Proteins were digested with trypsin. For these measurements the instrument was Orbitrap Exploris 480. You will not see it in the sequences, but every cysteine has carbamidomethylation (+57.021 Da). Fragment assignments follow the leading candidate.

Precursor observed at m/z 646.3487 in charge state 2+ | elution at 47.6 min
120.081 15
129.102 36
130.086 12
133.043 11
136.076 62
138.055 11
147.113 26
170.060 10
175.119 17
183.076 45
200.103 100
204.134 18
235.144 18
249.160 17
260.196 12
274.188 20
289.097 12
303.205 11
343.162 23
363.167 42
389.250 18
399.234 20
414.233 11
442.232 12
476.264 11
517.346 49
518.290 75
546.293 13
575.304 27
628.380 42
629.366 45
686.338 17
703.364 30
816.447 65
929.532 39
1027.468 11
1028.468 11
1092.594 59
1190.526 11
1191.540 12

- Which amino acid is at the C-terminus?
  That is lysine (K).

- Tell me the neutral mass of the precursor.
  Mass (neutral) 1290.683 Da, computed as (m/z − 1.00728) × 2.

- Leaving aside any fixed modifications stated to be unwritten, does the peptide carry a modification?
  No, none to report.

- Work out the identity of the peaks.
  y(1): 147.113
y(2): 260.196
y(5): 575.304
y(6): 703.364
y(7): 816.447
y(8): 929.532
y(9): 1092.594
b(2): 200.103
b(3): 363.167
y(1)-H2O: 129.102
y(1)-NH3: 130.086
y(6)-NH3: 686.338
b(2)-NH3: 183.076
Imm-Y: 136.076

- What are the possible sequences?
  AQYIIQGEELK 0.99

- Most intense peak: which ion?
  The signal at m/z 200.103 corresponds to b(2), namely the first 2 residues (AQ), charge 1+.

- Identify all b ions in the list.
  b2 and b3.